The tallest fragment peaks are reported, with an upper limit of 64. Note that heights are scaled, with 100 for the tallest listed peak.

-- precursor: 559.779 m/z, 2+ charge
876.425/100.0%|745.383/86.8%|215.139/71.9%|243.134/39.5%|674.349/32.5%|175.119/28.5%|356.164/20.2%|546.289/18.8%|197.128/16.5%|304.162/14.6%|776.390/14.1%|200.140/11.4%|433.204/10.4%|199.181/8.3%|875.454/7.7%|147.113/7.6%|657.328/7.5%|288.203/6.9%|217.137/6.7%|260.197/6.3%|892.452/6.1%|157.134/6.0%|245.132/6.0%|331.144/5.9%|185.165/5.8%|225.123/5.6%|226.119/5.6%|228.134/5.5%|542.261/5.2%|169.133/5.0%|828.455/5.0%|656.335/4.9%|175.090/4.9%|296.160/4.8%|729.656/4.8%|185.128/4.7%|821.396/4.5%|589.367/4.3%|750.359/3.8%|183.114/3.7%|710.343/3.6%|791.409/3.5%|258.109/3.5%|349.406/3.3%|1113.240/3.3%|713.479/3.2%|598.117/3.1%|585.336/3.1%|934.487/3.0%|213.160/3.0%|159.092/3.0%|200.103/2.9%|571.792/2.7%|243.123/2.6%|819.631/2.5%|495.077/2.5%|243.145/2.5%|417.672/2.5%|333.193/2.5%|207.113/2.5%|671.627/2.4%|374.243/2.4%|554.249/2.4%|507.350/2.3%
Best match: EIMAQLEER
Posterior probability: 0.99
Modifications: none
Molecular formula: C46H79N13O17S
Explained intensity: 66%
Backbone bonds with an ion: 7 of 8
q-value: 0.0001
Organism: Mus musculus
Residues whose order the peaks leave open: E1-I2
Matched peaks: 175.119 y1, 200.103 AQ internal, 215.139 a2, 217.137 IM-CO internal, 225.123 b2-H2O, 243.134 b2, 245.132 IM internal, 304.162 y2, 331.144 MAQ internal, 356.164 b3-H2O, 433.204 y3, 546.289 y4, 656.335 y5-H2O, 674.349 y5, 745.383 y6, 876.425 y7

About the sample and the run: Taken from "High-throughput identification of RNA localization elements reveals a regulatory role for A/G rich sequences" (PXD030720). In terms of species, the sample is from Mus musculus. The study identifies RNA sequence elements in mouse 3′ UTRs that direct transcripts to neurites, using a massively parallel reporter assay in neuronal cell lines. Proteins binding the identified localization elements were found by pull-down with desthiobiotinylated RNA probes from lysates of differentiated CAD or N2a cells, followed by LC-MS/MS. Conditions of this sample: material: RNA pull-down eluate from differentiated neuronal cell lysate; extract: desthiobiotinylated RNA affinity purification. Digestion of the proteins employed trypsin. The instrument in this experiment was Q Exactive HF. The software merged each recognised isotope cluster into one peak at charge 1.